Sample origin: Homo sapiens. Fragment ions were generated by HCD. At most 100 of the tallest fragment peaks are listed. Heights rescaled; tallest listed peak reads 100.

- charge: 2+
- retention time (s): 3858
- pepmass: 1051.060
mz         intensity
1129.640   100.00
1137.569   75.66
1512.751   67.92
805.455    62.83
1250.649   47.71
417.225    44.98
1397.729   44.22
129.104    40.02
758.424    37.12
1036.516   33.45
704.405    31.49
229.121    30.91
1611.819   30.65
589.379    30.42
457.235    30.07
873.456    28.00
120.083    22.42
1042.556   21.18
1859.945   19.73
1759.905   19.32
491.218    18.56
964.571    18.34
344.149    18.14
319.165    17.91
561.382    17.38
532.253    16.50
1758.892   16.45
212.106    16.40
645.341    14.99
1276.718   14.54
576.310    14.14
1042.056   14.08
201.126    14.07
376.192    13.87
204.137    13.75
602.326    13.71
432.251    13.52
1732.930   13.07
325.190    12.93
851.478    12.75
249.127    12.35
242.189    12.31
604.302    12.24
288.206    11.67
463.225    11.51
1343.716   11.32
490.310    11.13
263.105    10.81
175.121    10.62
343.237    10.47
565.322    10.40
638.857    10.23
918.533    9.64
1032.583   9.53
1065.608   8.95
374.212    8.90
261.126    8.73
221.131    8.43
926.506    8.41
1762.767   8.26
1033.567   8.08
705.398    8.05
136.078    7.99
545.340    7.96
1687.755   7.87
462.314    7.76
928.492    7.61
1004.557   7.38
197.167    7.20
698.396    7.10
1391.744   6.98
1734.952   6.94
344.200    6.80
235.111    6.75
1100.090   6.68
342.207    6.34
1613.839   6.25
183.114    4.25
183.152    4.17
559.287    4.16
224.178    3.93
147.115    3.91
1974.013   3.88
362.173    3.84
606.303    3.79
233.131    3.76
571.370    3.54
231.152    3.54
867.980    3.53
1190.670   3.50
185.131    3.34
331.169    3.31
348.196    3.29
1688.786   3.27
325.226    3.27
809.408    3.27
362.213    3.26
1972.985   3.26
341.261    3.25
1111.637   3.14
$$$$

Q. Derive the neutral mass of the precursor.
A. 2100.105 Da, i.e. (m/z − 1.00728) × 2.

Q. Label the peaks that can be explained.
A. y1 +R 175.12 | y3 +QN 417.23 | y4 +D 532.25 | y5 +L 645.34 | y6 +I 758.42 | y7 +D 873.46 | y8 +Y 1036.52 | y9 +T 1137.57 | y10 +L 1250.65 | y11 +F 1397.73 | y12 +D 1512.75 | y13 +V 1611.82 | y14 +F 1758.89 | y15 +T 1859.95 | b2 +KL 242.19 | b3 +T 343.24 | b4 +F 490.31 | b5 +V 589.38 | b6 +D 704.41 | b7 +F 851.48 | b8 +L 964.57 | b9 +T 1065.61 | b11 +YD 1343.72 | b2-H2O 224.18 | b3-H2O 325.23 | b5-H2O 571.37 | a4 462.31 | a5 561.38 | precursor-H2O++ 1042.06 | precursor-NH3++ 1042.56 | DI-CO internal 201.13 | TF-CO internal 221.13 | DI internal 229.12 | DF-CO internal 235.11 | TF internal 249.13 | DF internal 263.11 | DIL internal 342.21 | LTF-H2O internal 344.20 | TFV internal 348.20 | FVD internal 362.17 | LTF internal 362.21 | DFL internal 376.19 | DILD internal 457.24 | TFVD internal 463.23 | Imm-F 120.08 | Imm-Y 136.08 | y14 iso1 1759.91

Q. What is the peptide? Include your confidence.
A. KLTFVDFLTYDILDQNR
Confidence in the match: confident, 99%

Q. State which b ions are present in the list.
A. b2, b3, b4, b5, b6, b7, b8, b9 and b11.

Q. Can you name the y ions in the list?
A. y1, y3, y4, y5, y6, y7, y8, y9, y10, y11, y12, y13, y14 and y15.

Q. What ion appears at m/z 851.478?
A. The peak at m/z 851.478 is assigned to b7, which represents the first 7 residues (KLTFVDF), charge 1+.

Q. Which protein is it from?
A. Glutathione S-transferase Mu 3 (GSTM3, P21266), residues 156 to 172.